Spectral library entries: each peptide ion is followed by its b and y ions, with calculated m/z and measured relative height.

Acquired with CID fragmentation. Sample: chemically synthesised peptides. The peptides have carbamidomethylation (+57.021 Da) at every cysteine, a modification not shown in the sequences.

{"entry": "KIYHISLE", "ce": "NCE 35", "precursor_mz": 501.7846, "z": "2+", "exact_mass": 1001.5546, "peaks": [[148.06,1500,"y1"],[242.19,500,"b2"],[261.14,3701,"y2"],[328.20,400,"b5²⁺"],[348.18,2300,"y3"],[371.72,2500,"b6²⁺"],[405.25,3701,"b3"],[428.26,10000,"b7²⁺"],[437.74,600,"y7²⁺"],[461.26,2000,"y4"],[542.31,3799,"b4"],[598.32,3000,"y5"],[655.39,8301,"b5"],[742.42,4399,"b6"],[761.38,2900,"y6"],[855.51,3201,"b7"],[874.47,2400,"y7"]]}

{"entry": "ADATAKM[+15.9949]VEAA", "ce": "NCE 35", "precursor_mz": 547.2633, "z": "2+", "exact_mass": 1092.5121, "peaks": [[161.09,200,"y2"],[187.07,600,"b2"],[258.11,300,"b3"],[290.13,200,"y3"],[359.16,400,"b4"],[368.19,200,"y7²⁺"],[389.20,200,"y4"],[402.70,200,"b8²⁺"],[418.71,200,"y8²⁺"],[430.19,500,"b5"],[454.23,600,"y9²⁺"],[467.22,1700,"b9²⁺"],[502.74,10000,"b10²⁺"],[511.74,1801,"y10²⁺"],[536.24,500,"y5"],[664.33,600,"y6"],[705.32,200,"b7"],[735.37,1200,"y7"],[804.39,900,"b8"],[836.42,400,"y8"],[907.46,200,"y9"],[933.43,2500,"b9"]]}

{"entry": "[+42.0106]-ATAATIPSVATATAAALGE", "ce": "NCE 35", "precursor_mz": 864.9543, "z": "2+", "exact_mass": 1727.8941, "peaks": [[286.14,700,"b3"],[318.17,400,"y3"],[357.18,700,"b4"],[389.20,300,"y4"],[458.22,800,"b5"],[460.24,600,"y5"],[531.28,500,"y6"],[571.31,3201,"b6"],[632.33,700,"y7"],[668.36,500,"b7"],[703.36,500,"y8"],[755.39,1100,"b8"],[804.41,1100,"y9"],[854.46,100,"b9"],[925.50,700,"b10"],[974.52,200,"y11"],[1026.55,900,"b11"],[1097.58,400,"b12"],[1158.60,10000,"y13"],[1198.63,200,"b13"],[1269.67,800,"b14"],[1271.68,300,"y14"],[1340.71,800,"b15"],[1372.73,500,"y15"],[1411.74,1000,"b16"],[1524.83,700,"b17"]]}

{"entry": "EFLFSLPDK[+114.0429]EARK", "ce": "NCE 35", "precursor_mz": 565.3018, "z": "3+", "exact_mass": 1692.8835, "peaks": [[277.12,100,"b2"],[373.22,400,"y5²⁺"],[479.26,1500,"y7²⁺"],[535.80,1600,"y8²⁺"],[537.27,200,"b4"],[579.32,10000,"y9²⁺"],[652.85,3899,"y10²⁺"],[709.39,900,"y11²⁺"]]}

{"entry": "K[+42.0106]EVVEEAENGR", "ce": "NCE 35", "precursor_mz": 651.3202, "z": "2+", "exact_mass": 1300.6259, "peaks": [[232.14,600,"y2"],[273.64,200,"y5²⁺"],[300.16,3899,"b2"],[314.17,100,"b5²⁺"],[346.18,1600,"y3"],[399.22,6899,"b3"],[414.21,100,"b7²⁺"],[452.21,100,"y8²⁺"],[475.23,2400,"y4"],[478.73,200,"b8²⁺"],[498.29,3601,"b4"],[501.75,300,"y9²⁺"],[535.75,100,"b9²⁺"],[546.26,3501,"y5"],[564.26,600,"b10²⁺"],[566.27,400,"y10²⁺"],[627.33,2100,"b5"],[675.31,3899,"y6"],[756.38,1700,"b6"],[804.35,10000,"y7"],[827.41,1300,"b7"],[903.42,8599,"y8"],[956.46,1300,"b8"],[1002.49,7798,"y9"],[1070.50,600,"b9"],[1127.52,500,"b10"],[1131.53,500,"y10"]]}

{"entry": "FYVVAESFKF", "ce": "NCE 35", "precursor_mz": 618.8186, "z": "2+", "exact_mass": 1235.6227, "peaks": [[294.18,1200,"y2"],[311.14,6899,"b2"],[364.68,600,"y6²⁺"],[410.21,4500,"b3"],[441.25,700,"y3"],[463.75,300,"y8²⁺"],[509.28,2300,"b4"],[528.28,2000,"y4"],[536.28,1100,"b9²⁺"],[545.28,200,"y9²⁺"],[580.31,1899,"b5"],[657.32,2500,"y5"],[709.36,6099,"b6"],[728.36,6099,"y6"],[796.39,1200,"b7"],[827.43,7402,"y7"],[926.50,10000,"y8"],[943.46,3000,"b8"],[1071.55,5498,"b9"],[1089.56,200,"y9"]]}

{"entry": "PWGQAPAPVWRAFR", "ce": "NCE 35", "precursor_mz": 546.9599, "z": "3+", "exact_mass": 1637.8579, "peaks": [[284.14,1100,"b2"],[341.16,200,"b3"],[466.27,400,"y7²⁺"],[469.22,400,"b4"],[501.79,300,"y8²⁺"],[540.26,900,"b5"],[550.31,200,"y9²⁺"],[585.83,1100,"y10²⁺"],[649.86,500,"y11²⁺"],[678.37,10000,"y12²⁺"],[735.40,100,"y5"],[771.41,2500,"y13²⁺"]]}

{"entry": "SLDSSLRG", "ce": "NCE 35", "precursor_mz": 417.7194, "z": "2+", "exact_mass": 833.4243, "peaks": [[201.12,3401,"b2"],[232.14,200,"y2"],[316.15,1200,"b3"],[317.66,400,"y6²⁺"],[345.22,500,"y3"],[374.20,300,"y7²⁺"],[380.20,1300,"b7²⁺"],[403.18,700,"b4"],[432.26,700,"y4"],[490.21,300,"b5"],[519.29,1600,"y5"],[634.32,10000,"y6"]]}

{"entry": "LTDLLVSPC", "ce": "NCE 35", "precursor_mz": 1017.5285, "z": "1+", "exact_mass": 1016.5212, "peaks": [[330.17,300,"b3"],[363.13,1801,"y3"],[443.25,700,"b4"],[462.20,500,"y4"],[556.33,1300,"b5"],[575.29,400,"y5"],[655.40,5000,"b6"],[688.37,300,"y6"],[742.43,10000,"b7"],[839.49,400,"b8"]]}

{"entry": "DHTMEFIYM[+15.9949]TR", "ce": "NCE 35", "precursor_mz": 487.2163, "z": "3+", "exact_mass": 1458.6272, "peaks": [[276.17,900,"y2"],[293.64,2700,"y4²⁺"],[350.18,1899,"y5²⁺"],[381.15,900,"b6²⁺"],[423.20,3301,"y3"],[437.69,5698,"b7²⁺"],[519.22,1500,"b8²⁺"],[586.27,10000,"y4"],[592.74,1400,"b9²⁺"],[614.22,1200,"b5"],[643.27,200,"b10²⁺"],[699.35,1000,"y5"],[761.29,4900,"b6"],[846.42,100,"y6"],[874.38,1400,"b7"]]}

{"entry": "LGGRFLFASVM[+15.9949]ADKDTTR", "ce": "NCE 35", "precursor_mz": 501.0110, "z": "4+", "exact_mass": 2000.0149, "peaks": [[322.70,400,"b6²⁺"],[377.21,100,"y3"],[380.52,200,"y10³⁺"],[396.23,600,"b7²⁺"],[404.20,500,"y11³⁺"],[431.75,300,"b8²⁺"],[453.22,900,"y12³⁺"],[475.27,100,"b9²⁺"],[477.22,1000,"y8²⁺"],[492.24,200,"y4"],[526.76,700,"y9²⁺"],[531.30,300,"b5"],[570.27,3301,"y10²⁺"],[605.79,2600,"y11²⁺"],[610.98,2800,"y16³⁺"],[629.98,10000,"y17³⁺"],[644.39,700,"b6"],[679.32,2300,"y12²⁺"],[791.46,300,"b7"]]}